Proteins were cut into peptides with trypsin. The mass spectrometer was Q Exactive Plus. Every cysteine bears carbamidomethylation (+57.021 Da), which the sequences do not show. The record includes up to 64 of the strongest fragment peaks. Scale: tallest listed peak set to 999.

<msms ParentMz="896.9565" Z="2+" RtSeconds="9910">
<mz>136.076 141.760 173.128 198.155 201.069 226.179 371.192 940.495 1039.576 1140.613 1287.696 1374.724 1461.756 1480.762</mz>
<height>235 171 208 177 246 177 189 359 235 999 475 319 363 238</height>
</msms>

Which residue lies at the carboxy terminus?
Phenylalanine, written F.

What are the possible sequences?
MSLSSFTVNRPFLFF
Chance of being right: 0.99

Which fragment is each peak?
y7 940.495
y8 +V 1039.576
y9 +T 1140.613
y10 +F 1287.696
y11 +S 1374.724
y12 +S 1461.756
b13 1480.762
b2-H2O 201.069

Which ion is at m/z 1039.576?
Assignment for m/z 1039.576: y8, i.e. the last 8 residues (VNRPFLFF), charge 1+.

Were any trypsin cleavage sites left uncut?
There are none.